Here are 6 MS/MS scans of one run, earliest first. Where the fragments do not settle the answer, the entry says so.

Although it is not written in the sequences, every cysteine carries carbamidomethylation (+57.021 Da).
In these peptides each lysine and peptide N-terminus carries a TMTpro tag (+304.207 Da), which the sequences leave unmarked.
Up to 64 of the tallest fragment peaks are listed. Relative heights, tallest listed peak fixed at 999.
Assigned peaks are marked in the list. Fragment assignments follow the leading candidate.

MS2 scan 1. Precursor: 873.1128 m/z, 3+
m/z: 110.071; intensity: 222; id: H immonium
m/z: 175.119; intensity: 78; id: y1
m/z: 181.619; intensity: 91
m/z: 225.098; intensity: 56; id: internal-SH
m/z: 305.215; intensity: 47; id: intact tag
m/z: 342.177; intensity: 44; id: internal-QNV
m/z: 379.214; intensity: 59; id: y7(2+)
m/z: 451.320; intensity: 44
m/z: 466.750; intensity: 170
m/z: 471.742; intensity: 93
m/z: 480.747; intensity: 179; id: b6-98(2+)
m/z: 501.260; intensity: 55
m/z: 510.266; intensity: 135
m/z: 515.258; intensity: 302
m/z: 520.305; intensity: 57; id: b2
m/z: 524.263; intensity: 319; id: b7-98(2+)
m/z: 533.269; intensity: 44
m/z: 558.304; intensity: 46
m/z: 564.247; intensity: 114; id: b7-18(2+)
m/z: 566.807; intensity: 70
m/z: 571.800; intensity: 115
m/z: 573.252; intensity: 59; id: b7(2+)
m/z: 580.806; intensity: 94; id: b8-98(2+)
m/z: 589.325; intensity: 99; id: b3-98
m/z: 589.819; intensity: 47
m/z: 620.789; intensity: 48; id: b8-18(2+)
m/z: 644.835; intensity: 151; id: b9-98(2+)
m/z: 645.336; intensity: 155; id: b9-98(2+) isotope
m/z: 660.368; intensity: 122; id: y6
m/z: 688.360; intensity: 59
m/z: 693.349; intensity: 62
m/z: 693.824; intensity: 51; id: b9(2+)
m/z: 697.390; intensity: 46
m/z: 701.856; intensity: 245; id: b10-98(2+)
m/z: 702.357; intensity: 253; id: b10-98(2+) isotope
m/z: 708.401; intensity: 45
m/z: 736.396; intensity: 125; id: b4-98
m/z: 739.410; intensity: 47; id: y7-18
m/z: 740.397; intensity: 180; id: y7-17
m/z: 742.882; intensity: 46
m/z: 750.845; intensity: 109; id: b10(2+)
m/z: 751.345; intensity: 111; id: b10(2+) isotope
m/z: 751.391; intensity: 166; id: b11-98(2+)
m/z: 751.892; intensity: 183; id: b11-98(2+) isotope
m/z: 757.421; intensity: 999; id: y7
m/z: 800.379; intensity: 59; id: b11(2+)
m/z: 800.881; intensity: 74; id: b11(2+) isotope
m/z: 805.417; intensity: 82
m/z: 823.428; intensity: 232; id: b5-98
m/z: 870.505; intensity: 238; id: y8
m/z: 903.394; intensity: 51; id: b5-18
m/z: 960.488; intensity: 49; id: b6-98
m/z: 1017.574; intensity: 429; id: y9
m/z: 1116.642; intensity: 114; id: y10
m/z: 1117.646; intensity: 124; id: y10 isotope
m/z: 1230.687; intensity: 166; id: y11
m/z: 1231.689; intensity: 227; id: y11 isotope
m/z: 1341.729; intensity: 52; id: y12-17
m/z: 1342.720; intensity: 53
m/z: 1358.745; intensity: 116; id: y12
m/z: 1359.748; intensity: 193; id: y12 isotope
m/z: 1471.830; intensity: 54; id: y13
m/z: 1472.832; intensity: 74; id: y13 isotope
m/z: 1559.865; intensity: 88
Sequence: SQS[Phospho]FSHSIQNVFLPPSSITR as its M+1 isotope
Conf.: fair
Alternative assignments: S[Phospho]QSFSHSIQNVFLPPSSITR as its M+1 isotope [speculative]; SQSFS[Phospho]HSIQNVFLPPSSITR as its M+1 isotope [speculative]
Too few site-determining ions to place the modification firmly.

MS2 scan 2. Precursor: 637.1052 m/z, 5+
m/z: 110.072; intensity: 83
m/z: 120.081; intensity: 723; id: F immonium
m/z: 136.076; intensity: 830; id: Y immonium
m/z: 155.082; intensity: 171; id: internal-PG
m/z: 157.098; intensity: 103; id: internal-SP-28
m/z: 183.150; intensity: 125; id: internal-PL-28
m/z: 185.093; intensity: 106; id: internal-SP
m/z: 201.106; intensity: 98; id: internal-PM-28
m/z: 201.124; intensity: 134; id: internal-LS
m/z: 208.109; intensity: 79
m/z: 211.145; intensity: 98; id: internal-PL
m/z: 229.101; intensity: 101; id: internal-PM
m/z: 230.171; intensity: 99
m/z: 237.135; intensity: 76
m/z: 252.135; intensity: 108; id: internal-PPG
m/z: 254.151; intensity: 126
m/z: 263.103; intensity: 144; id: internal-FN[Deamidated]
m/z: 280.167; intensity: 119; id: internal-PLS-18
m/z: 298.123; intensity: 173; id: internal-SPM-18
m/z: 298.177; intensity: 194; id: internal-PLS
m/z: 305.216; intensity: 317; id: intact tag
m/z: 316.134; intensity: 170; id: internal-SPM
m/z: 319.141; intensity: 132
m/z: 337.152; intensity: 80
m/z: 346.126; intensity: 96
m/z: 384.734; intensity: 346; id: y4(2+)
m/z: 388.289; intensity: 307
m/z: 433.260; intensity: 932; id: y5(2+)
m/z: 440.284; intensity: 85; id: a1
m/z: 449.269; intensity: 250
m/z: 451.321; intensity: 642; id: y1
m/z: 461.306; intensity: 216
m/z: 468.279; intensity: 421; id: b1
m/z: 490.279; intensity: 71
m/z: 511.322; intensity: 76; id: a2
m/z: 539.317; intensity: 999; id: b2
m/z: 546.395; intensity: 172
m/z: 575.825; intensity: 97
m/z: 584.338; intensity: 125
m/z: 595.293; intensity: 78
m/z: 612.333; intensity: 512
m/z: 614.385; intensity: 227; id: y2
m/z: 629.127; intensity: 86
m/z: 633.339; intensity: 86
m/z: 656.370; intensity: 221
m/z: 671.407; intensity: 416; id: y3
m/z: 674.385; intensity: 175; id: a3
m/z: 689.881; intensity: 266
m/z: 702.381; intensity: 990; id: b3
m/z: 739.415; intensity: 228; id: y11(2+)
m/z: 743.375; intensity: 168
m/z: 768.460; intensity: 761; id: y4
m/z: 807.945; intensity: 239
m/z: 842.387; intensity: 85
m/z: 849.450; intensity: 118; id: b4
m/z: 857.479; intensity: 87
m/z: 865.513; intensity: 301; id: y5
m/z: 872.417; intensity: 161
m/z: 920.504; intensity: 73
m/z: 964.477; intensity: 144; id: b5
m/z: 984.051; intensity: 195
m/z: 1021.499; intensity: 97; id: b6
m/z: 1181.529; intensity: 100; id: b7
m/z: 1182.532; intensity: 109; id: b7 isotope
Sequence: YAYFN[Deamidated]GCS[Phospho]SPTAPLSPMSPPGYK
Conf.: good
Chemical formula: C129[13C]14H212N27[15N]4O44PS2 | Precursor mass error: +1.9 ppm | Backbone bonds with an ion: 13 of 22

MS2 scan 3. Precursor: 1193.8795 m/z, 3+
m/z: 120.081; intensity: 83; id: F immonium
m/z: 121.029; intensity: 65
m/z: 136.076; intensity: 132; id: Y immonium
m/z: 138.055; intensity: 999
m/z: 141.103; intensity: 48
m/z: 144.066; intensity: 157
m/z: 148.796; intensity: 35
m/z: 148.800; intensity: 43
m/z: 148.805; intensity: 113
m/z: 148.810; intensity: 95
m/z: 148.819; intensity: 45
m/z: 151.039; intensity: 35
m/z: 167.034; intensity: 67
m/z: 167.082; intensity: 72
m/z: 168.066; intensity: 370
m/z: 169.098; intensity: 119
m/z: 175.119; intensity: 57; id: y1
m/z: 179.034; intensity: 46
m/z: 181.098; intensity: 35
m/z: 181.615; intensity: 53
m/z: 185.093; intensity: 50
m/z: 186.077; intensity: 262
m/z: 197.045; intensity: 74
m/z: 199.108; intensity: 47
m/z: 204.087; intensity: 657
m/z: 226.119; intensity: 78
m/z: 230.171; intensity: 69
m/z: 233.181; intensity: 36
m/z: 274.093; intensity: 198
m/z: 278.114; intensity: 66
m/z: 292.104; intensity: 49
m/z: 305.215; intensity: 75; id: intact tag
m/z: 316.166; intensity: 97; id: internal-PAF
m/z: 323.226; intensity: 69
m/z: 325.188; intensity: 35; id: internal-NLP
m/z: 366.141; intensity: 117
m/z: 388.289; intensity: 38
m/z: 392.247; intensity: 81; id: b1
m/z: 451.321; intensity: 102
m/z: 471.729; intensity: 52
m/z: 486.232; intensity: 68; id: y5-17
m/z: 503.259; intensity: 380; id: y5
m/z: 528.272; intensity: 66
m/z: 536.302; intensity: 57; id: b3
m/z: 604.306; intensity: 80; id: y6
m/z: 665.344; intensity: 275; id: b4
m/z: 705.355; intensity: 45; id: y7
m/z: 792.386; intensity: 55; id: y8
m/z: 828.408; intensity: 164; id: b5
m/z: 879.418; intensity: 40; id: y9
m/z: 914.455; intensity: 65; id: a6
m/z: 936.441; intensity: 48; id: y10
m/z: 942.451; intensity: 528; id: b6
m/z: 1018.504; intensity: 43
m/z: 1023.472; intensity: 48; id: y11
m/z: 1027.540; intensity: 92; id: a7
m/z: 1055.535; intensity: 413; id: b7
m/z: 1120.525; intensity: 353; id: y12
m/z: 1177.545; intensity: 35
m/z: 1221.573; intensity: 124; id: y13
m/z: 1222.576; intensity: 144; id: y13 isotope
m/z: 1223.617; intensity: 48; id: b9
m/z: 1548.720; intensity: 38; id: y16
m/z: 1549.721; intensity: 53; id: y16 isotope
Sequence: SGSEYNLPAFMSLYS[Phospho]PTETPSGSSTTPSSGR
Conf.: fair
Alternative assignments: SGSEYNLPAFMS[Phospho]LYSPTETPSGSSTTPSSGR [speculative]
Too few site-determining ions to place the modification firmly.

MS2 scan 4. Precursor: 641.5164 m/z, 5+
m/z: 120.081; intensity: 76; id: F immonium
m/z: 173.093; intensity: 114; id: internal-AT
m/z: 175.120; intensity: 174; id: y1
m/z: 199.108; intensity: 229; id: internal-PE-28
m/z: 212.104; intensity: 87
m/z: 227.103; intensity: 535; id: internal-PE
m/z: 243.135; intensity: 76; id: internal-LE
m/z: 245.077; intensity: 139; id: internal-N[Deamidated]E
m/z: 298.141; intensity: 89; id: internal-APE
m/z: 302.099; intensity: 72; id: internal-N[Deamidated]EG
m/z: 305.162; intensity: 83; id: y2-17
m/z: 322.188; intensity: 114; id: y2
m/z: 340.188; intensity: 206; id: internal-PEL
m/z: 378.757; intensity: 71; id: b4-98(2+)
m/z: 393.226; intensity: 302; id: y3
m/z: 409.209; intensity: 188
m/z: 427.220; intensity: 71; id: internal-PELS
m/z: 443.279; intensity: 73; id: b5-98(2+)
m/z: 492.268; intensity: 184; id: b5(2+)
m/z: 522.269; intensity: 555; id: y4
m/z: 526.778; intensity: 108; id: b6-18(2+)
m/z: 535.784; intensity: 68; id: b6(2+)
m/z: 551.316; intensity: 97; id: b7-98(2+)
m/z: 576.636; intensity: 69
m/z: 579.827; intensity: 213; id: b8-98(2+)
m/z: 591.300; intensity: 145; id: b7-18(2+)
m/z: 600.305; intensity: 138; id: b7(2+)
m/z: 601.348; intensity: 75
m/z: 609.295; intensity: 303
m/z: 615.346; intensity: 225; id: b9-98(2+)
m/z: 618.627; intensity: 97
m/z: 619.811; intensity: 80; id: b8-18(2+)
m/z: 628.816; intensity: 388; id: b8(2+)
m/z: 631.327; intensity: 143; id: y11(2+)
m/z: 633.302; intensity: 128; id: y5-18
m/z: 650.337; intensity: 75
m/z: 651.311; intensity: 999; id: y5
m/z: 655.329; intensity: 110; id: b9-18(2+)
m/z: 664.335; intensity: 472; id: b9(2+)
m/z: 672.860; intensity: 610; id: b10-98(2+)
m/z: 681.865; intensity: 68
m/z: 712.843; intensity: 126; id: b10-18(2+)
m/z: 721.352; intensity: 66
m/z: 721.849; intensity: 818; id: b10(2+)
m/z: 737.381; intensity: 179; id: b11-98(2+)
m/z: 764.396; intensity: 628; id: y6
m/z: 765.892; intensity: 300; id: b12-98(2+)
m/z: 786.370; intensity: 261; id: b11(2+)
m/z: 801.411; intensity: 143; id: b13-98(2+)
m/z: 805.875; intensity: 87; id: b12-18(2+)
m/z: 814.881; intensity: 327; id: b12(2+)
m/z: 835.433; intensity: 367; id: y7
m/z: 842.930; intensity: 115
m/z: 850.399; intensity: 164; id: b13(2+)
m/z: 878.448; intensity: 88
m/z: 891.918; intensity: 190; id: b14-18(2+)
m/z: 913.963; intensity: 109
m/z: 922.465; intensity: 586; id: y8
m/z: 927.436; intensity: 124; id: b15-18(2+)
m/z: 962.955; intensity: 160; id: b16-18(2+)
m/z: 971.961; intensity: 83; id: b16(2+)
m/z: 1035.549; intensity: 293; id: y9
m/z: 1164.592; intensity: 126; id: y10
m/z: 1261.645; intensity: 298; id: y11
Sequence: RLS[Phospho]LESEGAN[Deamidated]EGATAAPELSALEEAFR
Conf.: good
Chemical formula: C127[13C]7H217N34[15N]2O52P | Precursor mass error: +3.1 ppm | Backbone bonds with an ion: 20 of 26

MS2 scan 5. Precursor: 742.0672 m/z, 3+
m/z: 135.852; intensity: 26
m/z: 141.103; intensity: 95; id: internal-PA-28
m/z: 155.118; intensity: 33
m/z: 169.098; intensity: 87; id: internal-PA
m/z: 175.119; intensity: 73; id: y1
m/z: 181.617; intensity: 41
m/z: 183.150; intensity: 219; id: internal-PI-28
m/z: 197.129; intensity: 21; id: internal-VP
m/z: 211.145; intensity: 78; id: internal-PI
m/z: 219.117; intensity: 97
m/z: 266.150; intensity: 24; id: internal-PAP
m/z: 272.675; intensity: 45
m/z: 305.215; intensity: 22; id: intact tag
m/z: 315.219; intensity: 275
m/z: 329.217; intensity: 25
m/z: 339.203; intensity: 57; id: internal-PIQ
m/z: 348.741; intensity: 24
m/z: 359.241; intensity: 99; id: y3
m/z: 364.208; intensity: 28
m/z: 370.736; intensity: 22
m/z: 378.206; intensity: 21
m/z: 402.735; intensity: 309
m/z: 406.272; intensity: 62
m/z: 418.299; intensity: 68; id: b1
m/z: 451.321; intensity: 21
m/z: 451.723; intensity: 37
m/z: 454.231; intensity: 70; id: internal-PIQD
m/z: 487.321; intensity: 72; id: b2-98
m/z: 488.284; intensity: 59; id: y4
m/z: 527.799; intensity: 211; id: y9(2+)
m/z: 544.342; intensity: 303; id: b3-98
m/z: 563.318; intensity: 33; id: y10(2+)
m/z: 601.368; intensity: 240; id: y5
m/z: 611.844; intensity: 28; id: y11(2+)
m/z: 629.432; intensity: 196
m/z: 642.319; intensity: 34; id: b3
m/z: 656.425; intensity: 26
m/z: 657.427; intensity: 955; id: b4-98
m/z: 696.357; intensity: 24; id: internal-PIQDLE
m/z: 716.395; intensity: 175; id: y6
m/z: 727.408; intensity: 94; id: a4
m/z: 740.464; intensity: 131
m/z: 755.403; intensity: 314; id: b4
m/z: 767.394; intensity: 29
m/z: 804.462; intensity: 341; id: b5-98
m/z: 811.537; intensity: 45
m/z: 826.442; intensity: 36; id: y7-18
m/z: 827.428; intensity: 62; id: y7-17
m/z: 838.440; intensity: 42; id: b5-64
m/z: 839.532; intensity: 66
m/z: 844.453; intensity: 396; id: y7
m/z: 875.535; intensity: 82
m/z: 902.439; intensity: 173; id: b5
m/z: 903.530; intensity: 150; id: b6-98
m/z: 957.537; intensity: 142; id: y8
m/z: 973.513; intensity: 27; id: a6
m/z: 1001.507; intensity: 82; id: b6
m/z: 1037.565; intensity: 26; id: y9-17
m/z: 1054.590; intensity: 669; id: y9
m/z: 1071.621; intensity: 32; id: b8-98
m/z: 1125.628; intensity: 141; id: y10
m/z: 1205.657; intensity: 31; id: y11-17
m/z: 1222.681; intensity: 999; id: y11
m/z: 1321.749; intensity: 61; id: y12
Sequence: LS[Phospho]GIM[Oxidation]VPAPIQDLEALR as its M+1 isotope
Conf.: firm
Chemical formula: C89[13C]7H165N22[15N]2O31PS | Backbone bonds with an ion: 14 of 16

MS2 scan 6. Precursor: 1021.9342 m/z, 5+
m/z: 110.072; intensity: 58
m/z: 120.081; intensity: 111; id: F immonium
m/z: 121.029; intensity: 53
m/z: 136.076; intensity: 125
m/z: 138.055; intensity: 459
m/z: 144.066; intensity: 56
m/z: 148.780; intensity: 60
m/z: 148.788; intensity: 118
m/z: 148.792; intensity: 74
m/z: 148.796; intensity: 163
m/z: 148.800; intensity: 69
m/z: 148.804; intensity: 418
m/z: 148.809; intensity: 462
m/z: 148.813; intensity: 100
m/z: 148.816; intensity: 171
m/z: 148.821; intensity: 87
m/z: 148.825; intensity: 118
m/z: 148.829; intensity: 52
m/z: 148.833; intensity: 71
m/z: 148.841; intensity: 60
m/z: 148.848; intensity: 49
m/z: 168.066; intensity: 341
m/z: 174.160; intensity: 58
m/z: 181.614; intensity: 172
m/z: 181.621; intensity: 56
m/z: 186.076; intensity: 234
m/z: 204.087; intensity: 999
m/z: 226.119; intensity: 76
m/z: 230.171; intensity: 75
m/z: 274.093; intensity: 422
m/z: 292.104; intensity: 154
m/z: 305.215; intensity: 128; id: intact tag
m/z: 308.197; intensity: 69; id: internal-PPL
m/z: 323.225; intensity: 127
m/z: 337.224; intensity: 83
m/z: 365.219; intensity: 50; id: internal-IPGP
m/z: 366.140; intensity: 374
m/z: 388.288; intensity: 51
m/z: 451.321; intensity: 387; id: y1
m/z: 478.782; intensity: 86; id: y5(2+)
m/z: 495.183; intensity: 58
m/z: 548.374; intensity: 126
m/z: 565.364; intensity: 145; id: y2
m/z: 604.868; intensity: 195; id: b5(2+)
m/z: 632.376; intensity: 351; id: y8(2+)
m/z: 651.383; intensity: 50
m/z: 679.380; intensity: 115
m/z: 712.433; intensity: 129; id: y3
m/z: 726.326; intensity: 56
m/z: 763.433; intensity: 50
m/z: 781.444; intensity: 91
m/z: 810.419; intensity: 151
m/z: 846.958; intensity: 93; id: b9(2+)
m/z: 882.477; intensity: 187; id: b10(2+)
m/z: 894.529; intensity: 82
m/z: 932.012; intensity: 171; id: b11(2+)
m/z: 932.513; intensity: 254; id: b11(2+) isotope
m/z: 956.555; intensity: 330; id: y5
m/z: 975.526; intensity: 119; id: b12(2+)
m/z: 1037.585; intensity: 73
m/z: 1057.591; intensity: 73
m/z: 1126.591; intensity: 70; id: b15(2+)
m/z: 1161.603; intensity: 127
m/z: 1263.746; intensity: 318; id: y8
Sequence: SQQQKPEEEAVSSSQS[Phospho]PTATEIPGPLGSGLMPPLPFFNK as its M+2 isotope
Conf.: tentative
Alternative assignments: SQQQKPEEEAVSSSQSPTATEIPGPLGS[Phospho]GLMPPLPFFNK as its M+2 isotope [speculative]; SQQQKPEEEAVSSSQSPTAT[Phospho]EIPGPLGSGLMPPLPFFNK as its M+2 isotope [speculative]; SQQQKPEEEAVSSSQSPT[Phospho]ATEIPGPLGSGLMPPLPFFNK as its M+2 isotope [speculative]
Too few site-determining ions to place the modification firmly.

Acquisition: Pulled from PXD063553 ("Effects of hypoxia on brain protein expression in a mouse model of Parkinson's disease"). The sample derives from Mus musculus. The sample: strain: C57BL/6J; material: substantia nigra; extract: phosphopeptide enrichment (Fe-NTA); method: TMTpro multiplex, Orbitrap LC-MS/MS; mixed conditions: alpha-synuclein monomer or preformed fibril injection, normoxia (21% oxygen) or hypoxia (11% oxygen). Protease for the digest: trypsin. Fragmentation was done with HCD.